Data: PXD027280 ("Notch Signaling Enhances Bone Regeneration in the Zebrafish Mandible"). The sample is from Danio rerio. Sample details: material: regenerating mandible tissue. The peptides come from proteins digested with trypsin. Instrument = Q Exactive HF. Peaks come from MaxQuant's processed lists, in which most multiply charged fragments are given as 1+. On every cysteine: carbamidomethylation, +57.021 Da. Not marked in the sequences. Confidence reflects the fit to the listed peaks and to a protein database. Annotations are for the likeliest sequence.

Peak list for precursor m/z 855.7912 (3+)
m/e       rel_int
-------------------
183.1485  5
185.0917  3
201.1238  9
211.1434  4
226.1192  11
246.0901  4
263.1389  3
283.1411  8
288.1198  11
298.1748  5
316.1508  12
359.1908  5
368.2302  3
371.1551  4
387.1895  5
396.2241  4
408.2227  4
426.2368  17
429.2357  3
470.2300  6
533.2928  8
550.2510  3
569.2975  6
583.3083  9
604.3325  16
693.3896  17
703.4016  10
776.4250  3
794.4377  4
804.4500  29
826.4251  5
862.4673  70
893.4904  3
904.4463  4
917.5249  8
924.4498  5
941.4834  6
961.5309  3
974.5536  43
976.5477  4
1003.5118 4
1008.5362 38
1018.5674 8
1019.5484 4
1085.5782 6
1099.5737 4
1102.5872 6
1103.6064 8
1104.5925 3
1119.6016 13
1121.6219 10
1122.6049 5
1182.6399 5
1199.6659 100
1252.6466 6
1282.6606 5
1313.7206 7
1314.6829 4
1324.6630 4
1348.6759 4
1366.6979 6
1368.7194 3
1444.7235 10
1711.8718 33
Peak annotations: a2+ at 183.15; int(LS) at 201.12; b2+ at 211.14; int(QP) at 226.12; int(MN) at 246.09; int(QPG) at 283.14; b3+ at 298.17; int(TVD) at 316.15; int(TVAS) at 359.19; int(SDAI) at 387.19; int(QPGI) at 396.22; b4-H2O+ at 408.22; b4+ at 426.24; y4-NH3+ at 429.24; y5+ at 533.29; int(PGITVD) at 583.31; y6+ at 604.33; b7+ at 693.39; y7+ at 703.40; b8-H2O+ at 776.43; b8+ at 794.44; y8+ at 804.45; y9+ at 917.52; y10+ at 974.55; b10+ at 1008.54; y11-NH3+ at 1085.58; b11-H2O+ at 1103.61; b11-NH3+ at 1104.59; b11+ at 1121.62; y12-NH3+ at 1182.64; y12+ at 1199.67; b12+ at 1252.65; y13+ at 1313.72; b13-H2O+ at 1348.68; b13+ at 1366.70; y14+ at 1444.72
Rank 1: PLSQPGITVDIMNPQGITVASDAIK (prob. 99%)
Molecular formula: C112H189N29O37S; Monoisotopic mass: 2564.3520 Da; Mass error: -0.1 ppm; Cleavages seen: 15 of 24; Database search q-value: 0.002; Source protein: Complement C3 (c3a.2, Q3MU74); Position in protein: 157-181; Species: Danio rerio; Measured neutral mass: 2564.352 Da; Residues whose order the peaks leave open: P1-L2, P5-I7, V9-D10, P14-Q15, S21-K25